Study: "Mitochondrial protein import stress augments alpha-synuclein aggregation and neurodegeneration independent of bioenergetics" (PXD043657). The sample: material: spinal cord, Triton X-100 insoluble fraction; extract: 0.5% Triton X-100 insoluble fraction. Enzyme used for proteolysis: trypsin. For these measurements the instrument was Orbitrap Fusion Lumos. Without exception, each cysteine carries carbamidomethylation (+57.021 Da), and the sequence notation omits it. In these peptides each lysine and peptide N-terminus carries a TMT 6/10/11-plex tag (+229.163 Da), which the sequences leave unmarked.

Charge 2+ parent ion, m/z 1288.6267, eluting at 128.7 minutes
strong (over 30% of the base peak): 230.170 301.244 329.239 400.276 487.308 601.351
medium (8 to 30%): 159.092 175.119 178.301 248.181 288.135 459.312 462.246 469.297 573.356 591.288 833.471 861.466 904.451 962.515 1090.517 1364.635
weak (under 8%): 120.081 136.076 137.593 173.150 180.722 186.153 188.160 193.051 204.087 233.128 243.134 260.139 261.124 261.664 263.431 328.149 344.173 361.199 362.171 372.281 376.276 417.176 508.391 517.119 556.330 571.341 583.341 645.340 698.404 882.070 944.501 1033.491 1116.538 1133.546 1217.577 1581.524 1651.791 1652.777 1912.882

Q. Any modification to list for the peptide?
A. Reportable modification: yes; oxidation on M11.

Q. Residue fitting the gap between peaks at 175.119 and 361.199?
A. It works out to 186.080, which fits tryptophan (W) (residue mass 186.079).

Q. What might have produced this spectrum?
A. VASNPYTWFTM[+15.9949]EALEETWR, probability 99%

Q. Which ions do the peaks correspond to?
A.
- 120.081: immonium F
- 136.076: immonium Y
- 159.092: immonium W
- 175.119: y1
- 230.170: tag ion
- 233.128: internal-PY-28
- 243.134: internal-LE
- 260.139: internal-TW-28
- 261.124: internal-PY
- 288.135: internal-TW
- 301.244: a1
- 329.239: b1
- 344.173: y2-17
- 361.199: y2
- 362.171: internal-PYT
- 372.281: a2
- 400.276: b2
- 417.176: internal-ETW
- 459.312: a3
- 462.246: y3
- 469.297: b3-18
- 487.308: b3
- 573.356: a4
- 583.341: b4-18
- 591.288: y4
- 601.351: b4
- 698.404: b5
- 833.471: a6
- 861.466: b6
- 904.451: y7
- 944.501: b7-18
- 962.515: b7
- 1033.491: y8
- 1116.538: y9-64
- 1217.577: y10-64

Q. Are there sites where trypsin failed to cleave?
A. The peptide contains none.

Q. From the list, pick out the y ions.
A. y1, y2, y3, y4, y7 and y8.